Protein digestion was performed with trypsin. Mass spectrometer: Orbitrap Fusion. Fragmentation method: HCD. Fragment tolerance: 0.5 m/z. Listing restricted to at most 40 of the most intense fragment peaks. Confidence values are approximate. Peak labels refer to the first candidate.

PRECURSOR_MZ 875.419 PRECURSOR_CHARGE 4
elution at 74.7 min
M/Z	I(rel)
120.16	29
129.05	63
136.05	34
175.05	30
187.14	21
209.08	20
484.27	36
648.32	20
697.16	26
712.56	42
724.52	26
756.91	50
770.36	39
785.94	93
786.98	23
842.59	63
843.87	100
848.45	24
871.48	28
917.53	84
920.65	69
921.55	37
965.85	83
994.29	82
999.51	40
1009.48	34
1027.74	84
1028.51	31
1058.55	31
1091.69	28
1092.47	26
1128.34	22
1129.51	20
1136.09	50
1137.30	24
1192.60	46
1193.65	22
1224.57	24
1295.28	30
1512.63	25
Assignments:
mz,ion
175.05,y1 +R
848.45,y7
1224.57,y11
648.32,y12++ +A
770.36,y14++ +DE
843.87,y15++ +F
917.53,y16++ +F
1027.74,y18++ +GY
1192.60,y21++ +NSE
697.16,b6
187.14,a2
120.16,immonium F
136.05,immonium Y
Proposed peptide: LTKPEQLTGFNSEGYFFDEASSSN[Deamidated]GELVFKR - 90%
Molecular formula: C157H232N38O53 | Calculated mass: 3497.6627 Da | Intensity explained: 34% | Backbone bonds with an ion: 10 of 30 | Measured neutral mass: 3497.647 Da | Stretches of unproven order: L1-Q6, L7-F10, N11-E13, G14-Y15, D18-E19, S21-N24, G25-K30